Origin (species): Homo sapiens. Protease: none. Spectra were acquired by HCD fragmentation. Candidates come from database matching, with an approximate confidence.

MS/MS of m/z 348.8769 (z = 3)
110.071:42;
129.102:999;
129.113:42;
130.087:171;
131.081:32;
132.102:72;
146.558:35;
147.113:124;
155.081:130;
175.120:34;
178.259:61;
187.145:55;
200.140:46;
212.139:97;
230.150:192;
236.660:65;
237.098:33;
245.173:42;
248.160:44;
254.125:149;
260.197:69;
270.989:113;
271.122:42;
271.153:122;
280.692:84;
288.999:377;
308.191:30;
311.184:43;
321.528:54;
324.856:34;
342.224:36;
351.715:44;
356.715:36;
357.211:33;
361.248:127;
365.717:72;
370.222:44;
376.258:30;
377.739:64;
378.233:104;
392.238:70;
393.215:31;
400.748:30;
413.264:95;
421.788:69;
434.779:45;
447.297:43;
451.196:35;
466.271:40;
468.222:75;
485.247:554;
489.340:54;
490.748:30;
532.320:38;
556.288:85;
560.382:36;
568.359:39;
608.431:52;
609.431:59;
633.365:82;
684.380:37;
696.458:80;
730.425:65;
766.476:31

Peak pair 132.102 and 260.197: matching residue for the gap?
Here the gap is 128.095, a match for lysine (K) with its residue mass of 128.095.

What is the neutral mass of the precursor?
Computed: 1043.609 Da. Method: (m/z − 1.00728) × 3.

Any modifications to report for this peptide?
Modifications to report: none.

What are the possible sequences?
NRVDAKTKL
P(correct): 99%

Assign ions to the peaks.
b4 at 485.247 | b2-NH3 at 254.125 | y3 at 361.248 | b2 at 271.153 | b5 at 556.288 | y5++ at 280.692 | b4-NH3 at 468.222 | y1 at 132.102 | y2 at 260.197 | y4-NH3++ at 236.660 | y4 at 489.340 | b3 at 370.222 | y4++ at 245.173 | imm(R) at 129.113 | b6 at 684.380 | a3 at 342.224 | y5 at 560.382 | b7++ at 393.215

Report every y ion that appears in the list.
y1, y2, y3, y4 and y5.

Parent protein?
Signal recognition particle subunit SRP68 (SRP68, Q9UHB9), residues 176 to 184.